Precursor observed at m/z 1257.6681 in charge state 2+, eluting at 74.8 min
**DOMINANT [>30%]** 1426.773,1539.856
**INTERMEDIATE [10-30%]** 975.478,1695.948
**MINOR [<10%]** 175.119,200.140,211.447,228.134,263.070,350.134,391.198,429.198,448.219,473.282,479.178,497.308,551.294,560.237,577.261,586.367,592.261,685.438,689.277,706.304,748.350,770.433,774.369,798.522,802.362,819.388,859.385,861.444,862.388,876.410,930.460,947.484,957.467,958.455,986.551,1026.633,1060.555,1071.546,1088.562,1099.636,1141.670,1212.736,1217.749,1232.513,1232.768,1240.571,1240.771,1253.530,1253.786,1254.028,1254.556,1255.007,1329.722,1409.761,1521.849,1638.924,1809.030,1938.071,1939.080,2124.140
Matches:
* NIYGEELGVLPGMDEVLVLNALR, secure, 99%
Chemical formula: C112H184N28O35S; Monoisotopic mass: 2513.3200 Da; Explained intensity: 84%; Cleavages seen: 16 of 22; From protein: Slr1794 protein (slr1794, P72799); Neutral mass: 2513.322 Da; Order taken from the database: N1-I2, G12-D14, E15-V16, N20-L22
Assignments: 1426.77 [y13]; 1539.86 [y14]; 1695.95 [y16]; 975.48 [b9]; 1809.03 [y17]; 706.30 [b6]; 1638.92 [y15]; 228.13 [b2]; 958.46 [b9-NH3]; 586.37 [y5]; 200.14 [a2]; 1329.72 [y12]; 876.41 [b8]; 859.39 [b8-NH3]; 479.18 [YGEE internal]; 1088.56 [b10]; 1026.63 [y9]; 819.39 [b7]; 1939.08 [y18 iso1]; 391.20 [b3]; 577.26 [b5]; 175.12 [y1]; 350.13 [YGE internal]; 798.52 [y7]; 1938.07 [y18]; 1071.55 [b10-NH3]; 802.36 [b7-NH3]; 473.28 [y4]; 2124.14 [y20]; 685.44 [y6]; 689.28 [b6-NH3]; 957.47 [b9-H2O]; 947.48 [a9]; 1521.85 [y14-H2O]; 448.22 [b4]; 770.43 [y14++]; 429.20 [GEEL internal]; 560.24 [b5-NH3]

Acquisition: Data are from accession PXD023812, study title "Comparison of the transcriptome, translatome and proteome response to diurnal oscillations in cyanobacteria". Derived from Synechocystis sp. PCC 6803 substr. GT-I. The sample: strain: PCC 6803 substrain GT-I; material: cells; medium: BG-11; setting: turbidostat photobioreactor, artificial day-night light regime, 7% CO2. Digestion: trypsin. The mass spectrometer used was Q Exactive HF, with HCD as the fragmentation method.